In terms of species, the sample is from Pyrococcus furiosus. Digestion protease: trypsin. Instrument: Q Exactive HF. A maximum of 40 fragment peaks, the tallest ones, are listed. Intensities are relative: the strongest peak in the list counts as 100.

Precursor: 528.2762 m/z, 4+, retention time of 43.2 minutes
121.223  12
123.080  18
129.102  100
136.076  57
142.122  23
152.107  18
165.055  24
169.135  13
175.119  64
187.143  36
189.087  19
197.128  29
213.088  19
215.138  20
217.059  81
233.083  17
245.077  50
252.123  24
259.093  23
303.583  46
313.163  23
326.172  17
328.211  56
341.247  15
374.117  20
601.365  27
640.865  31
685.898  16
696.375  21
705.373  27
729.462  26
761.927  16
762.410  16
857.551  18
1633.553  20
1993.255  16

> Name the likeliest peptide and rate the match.
LTDEEIEEYMKKIELAR - 99%

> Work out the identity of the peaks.
175.119 → y1
601.365 → y5
729.462 → y6
857.551 → y7
640.865 → y10^2
705.373 → y11^2
761.927 → y12^2
215.138 → b2
696.375 → y11-18^2
197.128 → b2-18
187.143 → a2
374.117 → int DEE
136.076 → Imm-Y

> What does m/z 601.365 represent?
m/z 601.365, ion y5, the last 5 residues (IELAR), charge 1+.

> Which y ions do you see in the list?
y1, y5, y6, y7, y10, y11 and y12.

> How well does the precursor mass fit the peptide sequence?
A theoretical m/z of 528.2739 puts the error at +4.4 ppm.

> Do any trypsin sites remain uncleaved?
Cleavage was missed after K11 and K12, for a total of 2.